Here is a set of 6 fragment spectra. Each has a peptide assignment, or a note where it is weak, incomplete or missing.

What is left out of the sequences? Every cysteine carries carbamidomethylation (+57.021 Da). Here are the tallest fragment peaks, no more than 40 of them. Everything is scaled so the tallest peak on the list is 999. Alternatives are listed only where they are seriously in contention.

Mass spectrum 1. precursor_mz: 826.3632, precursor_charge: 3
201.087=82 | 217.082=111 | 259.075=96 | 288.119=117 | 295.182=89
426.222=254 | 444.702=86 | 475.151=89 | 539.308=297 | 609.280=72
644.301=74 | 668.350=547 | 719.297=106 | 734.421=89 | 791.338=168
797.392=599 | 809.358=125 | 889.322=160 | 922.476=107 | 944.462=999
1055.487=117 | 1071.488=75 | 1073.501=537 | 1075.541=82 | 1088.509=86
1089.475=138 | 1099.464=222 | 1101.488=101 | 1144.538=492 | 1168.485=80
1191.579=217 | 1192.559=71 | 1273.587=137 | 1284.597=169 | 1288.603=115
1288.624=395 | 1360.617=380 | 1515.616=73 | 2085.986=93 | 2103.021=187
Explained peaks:
201.087 internal-EA
217.082 internal-DT
259.075 b2-18
288.119 internal-DTA
295.182 y2
426.222 y3
475.151 b4-18
539.308 y4
668.350 y5
797.392 y6
809.358 b7-98
889.322 b7-18
944.462 y7
1055.487 y8-18
1073.501 y8
1099.464 b9-18
1144.538 y9
1273.587 y10
1360.617 y11
1515.616 b13-18
2085.986 y17
2103.021 y18-98
Putative peptide: EM(+15.99)DTAR(+6.02)T(+79.97)PLSEAEFEEIMNR(+6.02)
Confidence: 60%
Competing matches: EM(+15.99)DT(+79.97)AR(+6.02)TPLSEAEFEEIMNR(+6.02) [40%]
The site of the modification is ambiguous.

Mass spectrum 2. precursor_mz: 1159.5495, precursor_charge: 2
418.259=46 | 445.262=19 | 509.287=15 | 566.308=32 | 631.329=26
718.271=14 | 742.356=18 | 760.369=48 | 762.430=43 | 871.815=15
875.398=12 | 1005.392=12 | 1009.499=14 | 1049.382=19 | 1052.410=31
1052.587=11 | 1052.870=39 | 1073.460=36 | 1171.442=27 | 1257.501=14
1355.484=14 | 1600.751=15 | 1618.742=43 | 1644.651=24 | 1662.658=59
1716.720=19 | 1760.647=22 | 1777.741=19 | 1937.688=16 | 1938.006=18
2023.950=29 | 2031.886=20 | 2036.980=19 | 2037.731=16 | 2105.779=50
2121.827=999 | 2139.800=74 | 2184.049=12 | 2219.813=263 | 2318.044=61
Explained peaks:
509.287 y5
566.308 y6
762.430 y8
1618.742 y16-98
1716.720 y16
Putative peptide: ALPTSK(+4.03)PEGSLHS(+79.97)S(+79.97)PVGPSSSK(+4.03)
Confidence: 30%
Competing matches: ALPTSK(+4.03)PEGS(+79.97)LHSS(+79.97)PVGPSSSK(+4.03) [20%]; ALPTSK(+4.03)PEGS(+79.97)LHS(+79.97)SPVGPSSSK(+4.03) [10%]
The site of the modification is ambiguous.

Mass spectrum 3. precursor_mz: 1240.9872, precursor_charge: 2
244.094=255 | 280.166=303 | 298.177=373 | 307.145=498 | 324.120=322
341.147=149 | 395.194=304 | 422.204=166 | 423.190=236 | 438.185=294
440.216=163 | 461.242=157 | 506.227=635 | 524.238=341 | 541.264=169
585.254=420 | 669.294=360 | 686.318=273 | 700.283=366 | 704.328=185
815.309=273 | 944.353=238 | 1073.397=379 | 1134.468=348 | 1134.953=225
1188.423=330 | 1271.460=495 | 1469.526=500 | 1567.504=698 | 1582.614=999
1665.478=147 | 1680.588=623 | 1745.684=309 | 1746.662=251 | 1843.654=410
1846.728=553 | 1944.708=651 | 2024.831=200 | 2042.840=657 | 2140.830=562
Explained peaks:
1134.468 y10
Putative peptide: S(+79.97)QSSSLLDM(+15.99)GNMSAS(+79.97)DLDVADR(+6.02)
Confidence: 25%
Competing matches: S(+79.97)QSSSLLDM(+15.99)GNMS(+79.97)ASDLDVADR(+6.02) [20%]
The site of the modification is ambiguous.

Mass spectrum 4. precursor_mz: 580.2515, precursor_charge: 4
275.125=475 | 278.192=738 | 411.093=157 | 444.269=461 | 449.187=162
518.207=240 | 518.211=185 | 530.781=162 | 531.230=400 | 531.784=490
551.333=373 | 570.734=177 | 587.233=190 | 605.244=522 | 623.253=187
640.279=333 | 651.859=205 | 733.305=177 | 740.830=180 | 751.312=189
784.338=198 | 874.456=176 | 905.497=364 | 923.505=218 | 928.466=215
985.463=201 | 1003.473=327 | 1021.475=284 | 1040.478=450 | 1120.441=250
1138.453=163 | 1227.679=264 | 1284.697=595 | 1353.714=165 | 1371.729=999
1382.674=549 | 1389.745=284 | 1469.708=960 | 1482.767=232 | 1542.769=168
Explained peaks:
275.125 b2
278.192 y2
444.269 y4-98
449.187 b4
518.211 b5-18
605.244 b6-18
623.253 b6
733.305 b7-18
740.830 y12^2
751.312 b7
784.338 y13^2
1382.674 y12-98
1469.708 y13-98
Putative peptide: HHSSSSQSGSSIQR(+6.02)HS(+79.97)PS(+79.97)PR(+6.02)
Confidence: 55%
Competing matches: HHSSSSQSGS(+79.97)SIQR(+6.02)HSPS(+79.97)PR(+6.02) [15%]; HHSSSSQSGSS(+79.97)IQR(+6.02)HSPS(+79.97)PR(+6.02) [15%]
The site of the modification is ambiguous.

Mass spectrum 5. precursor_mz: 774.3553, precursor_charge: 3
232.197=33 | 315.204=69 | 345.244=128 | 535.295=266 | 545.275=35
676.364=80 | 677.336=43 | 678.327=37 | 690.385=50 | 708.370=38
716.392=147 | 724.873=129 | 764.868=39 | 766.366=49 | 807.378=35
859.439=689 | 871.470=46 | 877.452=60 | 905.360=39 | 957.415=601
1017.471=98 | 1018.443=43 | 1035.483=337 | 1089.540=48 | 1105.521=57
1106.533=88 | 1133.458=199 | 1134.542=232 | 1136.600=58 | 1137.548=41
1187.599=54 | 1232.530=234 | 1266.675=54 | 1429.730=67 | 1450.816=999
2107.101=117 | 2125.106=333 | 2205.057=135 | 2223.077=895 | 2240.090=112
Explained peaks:
232.197 internal-VK(+4.03)
535.295 y4
545.275 y9^2
678.327 b7-98
764.868 y13-17^2
766.366 b14-17^2
807.378 b8-98
859.439 y8-98
905.360 b8
957.415 y8
1018.443 b9
1035.483 b10-98
1089.540 y9
1133.458 b10
1134.542 b11-98
1232.530 b11
1266.675 b12-98
Putative peptide: S(+79.97)R(+6.02)SGSSQELDVK(+4.03)PSAS(+79.97)PQER(+6.02)
Confidence: 25%
Competing matches: SR(+6.02)SGS(+79.97)SQELDVK(+4.03)PSAS(+79.97)PQER(+6.02) [20%]; SR(+6.02)S(+79.97)GSSQELDVK(+4.03)PSAS(+79.97)PQER(+6.02) [20%]; SR(+6.02)SGSS(+79.97)QELDVK(+4.03)PSAS(+79.97)PQER(+6.02) [15%]
The site of the modification is ambiguous.

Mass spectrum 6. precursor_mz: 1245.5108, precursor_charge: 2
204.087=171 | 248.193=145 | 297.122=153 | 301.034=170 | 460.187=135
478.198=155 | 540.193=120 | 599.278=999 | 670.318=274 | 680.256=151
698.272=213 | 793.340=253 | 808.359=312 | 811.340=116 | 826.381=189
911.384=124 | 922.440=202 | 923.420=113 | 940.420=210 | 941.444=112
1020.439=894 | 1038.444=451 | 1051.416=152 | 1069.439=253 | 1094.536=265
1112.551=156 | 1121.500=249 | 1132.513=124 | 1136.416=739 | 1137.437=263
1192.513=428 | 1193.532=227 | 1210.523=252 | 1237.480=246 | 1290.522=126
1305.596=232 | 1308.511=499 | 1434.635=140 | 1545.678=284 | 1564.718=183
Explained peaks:
248.193 y2
478.198 b5-18
599.278 y5
670.318 y6
680.256 b7-18
698.272 b7
793.340 b8-18
811.340 b8
826.381 y8-98
1038.444 y10-98
1051.416 b10-18
1069.439 b10
1136.416 y10
1210.523 y12-98
1237.480 y11
1290.522 y12-18
1308.511 y12
Putative peptide: SASSYSDIEEIATPDSS(+79.97)APS(+79.97)SPK(+4.03)
Confidence: 40%
Competing matches: SASSYSDIEEIATPDS(+79.97)SAPS(+79.97)SPK(+4.03) [35%]; SASSYSDIEEIATPDSS(+79.97)APSS(+79.97)PK(+4.03) [5%]; SASSYSDIEEIATPDS(+79.97)SAPSS(+79.97)PK(+4.03) [5%]
The site of the modification is ambiguous.

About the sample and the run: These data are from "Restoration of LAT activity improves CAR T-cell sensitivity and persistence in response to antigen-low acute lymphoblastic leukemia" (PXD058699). Sample source (organism): Homo sapiens. The digesting enzyme was trypsin. MS instrument: Q Exactive HF-X. Fragment peaks have been charge-reduced to 1+ wherever their charge could be determined.